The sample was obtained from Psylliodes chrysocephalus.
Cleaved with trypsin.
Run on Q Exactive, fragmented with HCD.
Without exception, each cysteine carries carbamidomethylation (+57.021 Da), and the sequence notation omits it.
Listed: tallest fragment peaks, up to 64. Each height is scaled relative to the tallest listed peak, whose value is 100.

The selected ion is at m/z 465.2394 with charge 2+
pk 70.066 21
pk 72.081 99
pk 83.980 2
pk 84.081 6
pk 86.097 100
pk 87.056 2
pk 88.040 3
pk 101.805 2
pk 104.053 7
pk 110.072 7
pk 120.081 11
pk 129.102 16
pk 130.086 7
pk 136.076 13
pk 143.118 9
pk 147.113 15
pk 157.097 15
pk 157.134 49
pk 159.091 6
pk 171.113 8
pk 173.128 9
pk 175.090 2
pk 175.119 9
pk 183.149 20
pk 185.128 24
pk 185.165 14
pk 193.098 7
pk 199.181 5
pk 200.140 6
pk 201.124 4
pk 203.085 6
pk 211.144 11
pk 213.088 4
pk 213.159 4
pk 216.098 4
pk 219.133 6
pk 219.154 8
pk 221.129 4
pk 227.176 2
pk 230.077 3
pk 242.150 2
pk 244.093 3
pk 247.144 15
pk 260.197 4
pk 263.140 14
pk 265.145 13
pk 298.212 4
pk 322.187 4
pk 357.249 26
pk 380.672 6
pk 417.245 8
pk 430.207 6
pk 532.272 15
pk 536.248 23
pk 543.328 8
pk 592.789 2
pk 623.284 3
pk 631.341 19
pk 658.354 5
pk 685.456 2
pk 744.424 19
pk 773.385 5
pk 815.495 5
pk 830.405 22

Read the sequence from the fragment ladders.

Precursor m/z 465.2394 at 2+ works out to 928.464 Da neutral mass.

Stepping through the y ions from the C-terminus, beginning from water plus a proton (19.018):
y1 147.113: +128.095 = K
y2 260.197: +113.084 = L/I
y3 357.249: +97.052 = P
y4 543.328: +186.079 = W
y5 658.354: +115.026 = D
y6 773.385: +115.031 = D
y7 830.405: +57.020 = G
Subtracting the last y ion from MH+: 99.07 = V

VGDDWPLK, calculated mass 928.465 Da, is the peptide that was matched. The mass differences alone cannot distinguish L from I.

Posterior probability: 99%
Fragment matches:
| m/z | ion |
|---|---|
| 70.07 | P immonium |
| 72.08 | V immonium |
| 84.08 | K-NH3 immonium |
| 86.10 | L/I immonium |
| 88.04 | D immonium |
| 129.10 | a_2+ |
| 130.09 | y_1-NH3+ |
| 147.11 | y_1+ |
| 157.10 | b_2+ |
| 159.09 | W immonium |
| 183.15 | int(PL-CO) |
| 211.14 | int(PL) |
| 260.20 | y_2+ |
| 357.25 | y_3+ |
| 543.33 | y_4+ |
| 658.35 | y_5+ |
| 773.39 | y_6+ |
| 830.41 | y_7+ |